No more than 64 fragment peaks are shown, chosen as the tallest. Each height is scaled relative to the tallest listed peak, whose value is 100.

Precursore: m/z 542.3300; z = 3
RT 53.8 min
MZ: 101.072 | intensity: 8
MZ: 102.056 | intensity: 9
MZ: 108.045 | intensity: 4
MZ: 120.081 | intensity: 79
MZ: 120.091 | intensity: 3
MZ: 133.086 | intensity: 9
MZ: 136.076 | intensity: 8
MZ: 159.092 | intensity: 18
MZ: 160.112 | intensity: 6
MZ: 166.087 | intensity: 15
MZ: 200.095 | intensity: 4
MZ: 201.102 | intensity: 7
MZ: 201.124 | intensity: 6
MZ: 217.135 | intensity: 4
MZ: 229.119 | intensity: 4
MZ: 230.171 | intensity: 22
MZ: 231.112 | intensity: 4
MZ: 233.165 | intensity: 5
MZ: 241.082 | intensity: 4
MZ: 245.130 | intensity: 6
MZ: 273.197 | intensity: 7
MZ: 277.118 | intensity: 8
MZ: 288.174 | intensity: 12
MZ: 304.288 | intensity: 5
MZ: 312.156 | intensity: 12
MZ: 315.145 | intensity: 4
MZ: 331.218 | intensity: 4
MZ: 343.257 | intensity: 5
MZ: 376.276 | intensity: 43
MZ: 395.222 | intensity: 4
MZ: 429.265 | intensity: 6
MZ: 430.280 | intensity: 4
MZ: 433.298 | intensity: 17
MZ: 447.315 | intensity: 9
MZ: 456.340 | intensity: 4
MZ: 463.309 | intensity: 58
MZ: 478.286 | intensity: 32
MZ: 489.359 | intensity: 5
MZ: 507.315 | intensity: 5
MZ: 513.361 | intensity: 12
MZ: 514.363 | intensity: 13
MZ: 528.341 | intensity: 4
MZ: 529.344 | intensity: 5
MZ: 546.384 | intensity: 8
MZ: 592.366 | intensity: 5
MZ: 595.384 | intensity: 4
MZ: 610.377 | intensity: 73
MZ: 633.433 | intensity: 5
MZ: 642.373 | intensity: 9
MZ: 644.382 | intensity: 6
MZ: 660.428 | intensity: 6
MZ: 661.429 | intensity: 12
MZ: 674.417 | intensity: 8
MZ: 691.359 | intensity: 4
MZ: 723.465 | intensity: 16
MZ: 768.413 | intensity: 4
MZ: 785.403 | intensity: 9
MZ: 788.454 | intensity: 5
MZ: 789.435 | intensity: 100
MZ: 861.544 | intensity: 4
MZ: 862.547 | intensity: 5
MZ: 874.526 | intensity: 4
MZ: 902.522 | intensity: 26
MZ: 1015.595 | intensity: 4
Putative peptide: (tmt)-TFPVDILFSK(tmt) [near certain]
Modified residues: a TMT 6/10/11-plex tag on the N-terminus and a TMT 6/10/11-plex tag on K10
Calculated mass: 1623.9642 Da
Error: +2.5 ppm
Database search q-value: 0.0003
Protein's organism: Rattus norvegicus
Neutral mass: 1623.968 Da
Residues whose order the peaks leave open: P3-D5
Peak identities: 120.081 imm(F); 201.124 int. DI-CO; 217.135 int. FP-CO; 229.119 int. DI; 230.171 intact tag; 245.130 int. FP; 312.156 int. PVD; 331.218 b_1; 376.276 y_1; 463.309 y_2; 478.286 b_2; 592.366 y_3-H2O; 610.377 y_3; 723.465 y_4; 789.435 b_5; 874.526 a_6; 902.522 b_6; 1015.595 b_7

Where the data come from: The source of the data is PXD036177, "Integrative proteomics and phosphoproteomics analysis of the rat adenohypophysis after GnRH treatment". In terms of species, the sample is from Rattus norvegicus. Digestion protease: trypsin. The instrument in this experiment was Q Exactive HF; ions were fragmented by HCD.